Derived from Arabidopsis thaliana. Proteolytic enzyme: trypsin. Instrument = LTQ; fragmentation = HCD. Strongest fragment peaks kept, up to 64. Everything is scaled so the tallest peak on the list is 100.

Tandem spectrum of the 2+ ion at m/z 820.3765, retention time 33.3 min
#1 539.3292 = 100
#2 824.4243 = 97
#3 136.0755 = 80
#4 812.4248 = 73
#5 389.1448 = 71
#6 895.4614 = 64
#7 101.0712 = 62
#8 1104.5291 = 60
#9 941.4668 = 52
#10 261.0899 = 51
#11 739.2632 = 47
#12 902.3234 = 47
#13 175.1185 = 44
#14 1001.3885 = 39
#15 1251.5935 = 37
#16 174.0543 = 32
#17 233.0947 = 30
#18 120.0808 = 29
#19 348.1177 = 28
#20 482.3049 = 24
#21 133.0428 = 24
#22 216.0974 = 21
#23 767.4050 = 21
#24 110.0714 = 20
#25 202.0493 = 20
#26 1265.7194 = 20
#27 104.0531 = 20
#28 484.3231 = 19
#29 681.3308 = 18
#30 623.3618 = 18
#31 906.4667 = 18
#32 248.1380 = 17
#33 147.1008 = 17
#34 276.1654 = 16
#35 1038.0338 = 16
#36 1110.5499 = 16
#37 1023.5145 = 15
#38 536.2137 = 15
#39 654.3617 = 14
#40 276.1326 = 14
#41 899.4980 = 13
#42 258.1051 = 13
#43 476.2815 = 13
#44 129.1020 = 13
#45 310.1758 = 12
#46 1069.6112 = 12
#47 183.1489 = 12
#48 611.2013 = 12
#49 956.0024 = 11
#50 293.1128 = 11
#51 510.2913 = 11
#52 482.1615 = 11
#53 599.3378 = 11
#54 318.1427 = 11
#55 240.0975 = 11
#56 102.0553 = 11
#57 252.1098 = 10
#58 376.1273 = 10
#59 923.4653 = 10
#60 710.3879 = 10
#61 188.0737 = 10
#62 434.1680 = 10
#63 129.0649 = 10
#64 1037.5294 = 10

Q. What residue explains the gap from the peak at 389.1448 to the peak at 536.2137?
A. The interval measures 147.0689 and matches phenylalanine (F), residue mass 147.0684.

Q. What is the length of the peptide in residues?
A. 14 amino acid residues.

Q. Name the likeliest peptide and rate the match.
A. MEQFYEGTDGPPLR
Probability: 99%

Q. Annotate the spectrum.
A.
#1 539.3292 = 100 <y5>
#2 824.4243 = 97 <unassigned>
#3 136.0755 = 80 <immonium Y>
#4 812.4248 = 73 <y8>
#5 389.1448 = 71 <b3>
#6 895.4614 = 64 <unassigned>
#7 101.0712 = 62 <immonium Q>
#8 1104.5291 = 60 <y10>
#9 941.4668 = 52 <y9>
#10 261.0899 = 51 <b2>
#11 739.2632 = 47 <unassigned>
#12 902.3234 = 47 <unassigned>
#13 175.1185 = 44 <y1>
#14 1001.3885 = 39 <unassigned>
#15 1251.5935 = 37 <y11>
#16 174.0543 = 32 <unassigned>
#17 233.0947 = 30 <a2>
#18 120.0808 = 29 <immonium F>
#19 348.1177 = 28 <unassigned>
#20 482.3049 = 24 <y4>
#21 133.0428 = 24 <unassigned>
#22 216.0974 = 21 <unassigned>
#23 767.4050 = 21 <unassigned>
#24 110.0714 = 20 <unassigned>
#25 202.0493 = 20 <unassigned>
#26 1265.7194 = 20 <unassigned>
#27 104.0531 = 20 <immonium M>
#28 484.3231 = 19 <unassigned>
#29 681.3308 = 18 <y12-H2O++>
#30 623.3618 = 18 <unassigned>
#31 906.4667 = 18 <unassigned>
#32 248.1380 = 17 <internal-QF-CO>
#33 147.1008 = 17 <unassigned>
#34 276.1654 = 16 <unassigned>
#35 1038.0338 = 16 <unassigned>
#36 1110.5499 = 16 <unassigned>
#37 1023.5145 = 15 <unassigned>
#38 536.2137 = 15 <b4>
#39 654.3617 = 14 <y6>
#40 276.1326 = 14 <internal-QF>
#41 899.4980 = 13 <unassigned>
#42 258.1051 = 13 <unassigned>
#43 476.2815 = 13 <unassigned>
#44 129.1020 = 13 <unassigned>
#45 310.1758 = 12 <unassigned>
#46 1069.6112 = 12 <unassigned>
#47 183.1489 = 12 <unassigned>
#48 611.2013 = 12 <unassigned>
#49 956.0024 = 11 <unassigned>
#50 293.1128 = 11 <internal-YE>
#51 510.2913 = 11 <unassigned>
#52 482.1615 = 11 <unassigned>
#53 599.3378 = 11 <unassigned>
#54 318.1427 = 11 <unassigned>
#55 240.0975 = 11 <unassigned>
#56 102.0553 = 11 <immonium E>
#57 252.1098 = 10 <unassigned>
#58 376.1273 = 10 <unassigned>
#59 923.4653 = 10 <unassigned>
#60 710.3879 = 10 <unassigned>
#61 188.0737 = 10 <unassigned>
#62 434.1680 = 10 <unassigned>
#63 129.0649 = 10 <unassigned>
#64 1037.5294 = 10 <unassigned>

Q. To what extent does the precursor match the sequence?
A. Referenced to the computed m/z of 820.3747, the error is +2.2 ppm.